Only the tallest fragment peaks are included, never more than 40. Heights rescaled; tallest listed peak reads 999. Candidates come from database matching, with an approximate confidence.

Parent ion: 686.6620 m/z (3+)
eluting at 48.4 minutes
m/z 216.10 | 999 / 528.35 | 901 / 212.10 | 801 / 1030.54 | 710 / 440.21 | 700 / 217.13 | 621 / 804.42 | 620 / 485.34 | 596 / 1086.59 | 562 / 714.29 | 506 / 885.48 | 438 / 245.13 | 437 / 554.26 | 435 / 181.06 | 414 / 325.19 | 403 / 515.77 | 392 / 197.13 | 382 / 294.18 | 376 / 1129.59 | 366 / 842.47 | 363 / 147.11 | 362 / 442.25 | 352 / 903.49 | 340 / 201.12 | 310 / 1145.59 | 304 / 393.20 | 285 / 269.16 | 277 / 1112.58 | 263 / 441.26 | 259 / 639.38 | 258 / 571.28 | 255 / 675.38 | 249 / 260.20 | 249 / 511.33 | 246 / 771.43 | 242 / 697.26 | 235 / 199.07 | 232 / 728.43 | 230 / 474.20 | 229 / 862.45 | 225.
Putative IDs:
1. SQPNLDNC(cam)PFNDQPK(carb)LK [possible, 40%]
Peak assignments: 147.11 y1, 199.07 b2-NH3, 216.10 b2, 260.20 y2, 325.19 internal-PNL, 440.21 internal-PNLD, 474.20 internal-PFND, 511.33 y4-NH3, 528.35 y4, 554.26 internal-PNLDN, 639.38 y5-NH3, 714.29 internal-PNLDNC(cam), 771.43 y6, 885.48 y7, 1112.58 y9-NH3, 1129.59 y9

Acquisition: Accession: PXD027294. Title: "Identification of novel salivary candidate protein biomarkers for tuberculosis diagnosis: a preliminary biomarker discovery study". Sample source (organism): Homo sapiens. Salivary proteins methanol/chloroform precipitated, FASP trypsin digestion, C18 desalting; nanoLC C18 (60 min 6-40% acetonitrile gradient) on Q Exactive Orbitrap, top-10 data-dependent acquisition, positive mode. The sample: material: saliva. Digestion enzyme: trypsin. The fragmentation method was HCD, and the measurements were made on Q Exactive.